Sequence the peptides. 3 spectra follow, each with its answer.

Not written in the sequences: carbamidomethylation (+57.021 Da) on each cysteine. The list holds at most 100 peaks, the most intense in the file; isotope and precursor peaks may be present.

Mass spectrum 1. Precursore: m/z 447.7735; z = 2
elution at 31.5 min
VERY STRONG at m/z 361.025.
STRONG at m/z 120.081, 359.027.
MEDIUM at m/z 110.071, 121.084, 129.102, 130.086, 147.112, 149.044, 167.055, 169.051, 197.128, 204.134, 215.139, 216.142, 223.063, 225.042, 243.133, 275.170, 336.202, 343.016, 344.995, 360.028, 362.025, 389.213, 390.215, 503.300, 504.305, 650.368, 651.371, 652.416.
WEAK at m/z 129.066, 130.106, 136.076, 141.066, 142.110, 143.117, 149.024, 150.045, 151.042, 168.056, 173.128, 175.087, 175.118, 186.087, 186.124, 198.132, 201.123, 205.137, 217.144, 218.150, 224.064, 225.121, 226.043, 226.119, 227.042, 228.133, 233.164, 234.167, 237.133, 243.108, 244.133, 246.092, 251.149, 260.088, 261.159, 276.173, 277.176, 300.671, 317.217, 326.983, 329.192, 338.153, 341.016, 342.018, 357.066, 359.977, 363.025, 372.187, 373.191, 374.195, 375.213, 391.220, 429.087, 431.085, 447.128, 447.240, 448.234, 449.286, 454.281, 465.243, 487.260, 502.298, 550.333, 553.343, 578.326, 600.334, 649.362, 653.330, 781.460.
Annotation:
110.071 → imm(H)
129.102 → y1-H2O
130.086 → y1-NH3
130.106 → y1-H2O iso1
147.112 → y1
186.124 → y2-H2O
204.134 → y2
205.137 → y2 iso1
215.139 → a2
216.142 → a2 iso1
217.144 → a2 iso2
225.121 → b2-H2O
243.133 → b2
317.217 → y3
454.281 → y4
550.333 → a5
553.343 → y5
578.326 → b5
652.416 → y6
781.460 → y7
Putative IDs:
- IEVVHIGK [strong, 95%]
Modified residues: none
Calculated monoisotopic mass: 893.5335 Da
Precursor error: -1.1 ppm
Explained intensity: 17%

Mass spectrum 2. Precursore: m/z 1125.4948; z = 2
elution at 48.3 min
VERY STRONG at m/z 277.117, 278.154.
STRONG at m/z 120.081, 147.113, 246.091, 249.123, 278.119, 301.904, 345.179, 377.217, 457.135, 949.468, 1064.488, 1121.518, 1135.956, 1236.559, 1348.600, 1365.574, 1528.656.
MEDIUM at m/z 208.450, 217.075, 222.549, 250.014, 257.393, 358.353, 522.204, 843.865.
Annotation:
120.081 → imm(F)
147.113 → y1
246.091 → int MN
249.123 → a2
277.117 → b2
278.119 → b2 iso1
278.154 → y2
377.217 → y3
522.204 → b4
949.468 → y9
1064.488 → y10
1121.518 → y11
1236.559 → y12
1365.574 → y13
1528.656 → y14
Putative IDs:
- FEMNSLYEDGN(deam)GNSSNLVMK [very strong, 98%]
Modified residues: deamidation on N11
Calculated monoisotopic mass: 2248.9616 Da
Precursor error: +6.0 ppm
Explained intensity: 69%

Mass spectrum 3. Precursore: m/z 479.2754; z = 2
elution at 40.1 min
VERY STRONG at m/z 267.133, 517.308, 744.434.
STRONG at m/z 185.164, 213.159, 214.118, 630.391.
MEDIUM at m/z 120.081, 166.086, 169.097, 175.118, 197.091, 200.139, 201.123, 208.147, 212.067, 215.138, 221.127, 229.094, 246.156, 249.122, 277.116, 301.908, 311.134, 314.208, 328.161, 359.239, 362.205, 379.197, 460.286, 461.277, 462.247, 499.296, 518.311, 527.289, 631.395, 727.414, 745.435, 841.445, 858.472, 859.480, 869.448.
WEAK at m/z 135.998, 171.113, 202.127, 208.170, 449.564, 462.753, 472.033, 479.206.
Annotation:
171.113 → int LG
175.118 → y1
197.091 → b2-NH3
214.118 → b2
215.138 → int TI
229.094 → int NN
246.156 → y2
311.134 → b3-NH3
328.161 → b3
359.239 → y3
460.286 → y4
499.296 → y5-H2O
517.308 → y5
518.311 → y5 iso1
630.391 → y6
631.395 → y6 iso1
727.414 → y7-NH3
744.434 → y7
745.435 → y7 iso1
841.445 → y8-NH3
858.472 → y8
859.480 → y8 iso1
Putative IDs:
- VNNLGTIAR [very strong, 99%]
Modified residues: none
Calculated monoisotopic mass: 956.5403 Da
Precursor error: -4.3 ppm
Explained intensity: 59%

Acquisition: Peptides were generated by digestion with trypsin. The instrument in this experiment was Q Exactive; ions were fragmented by HCD.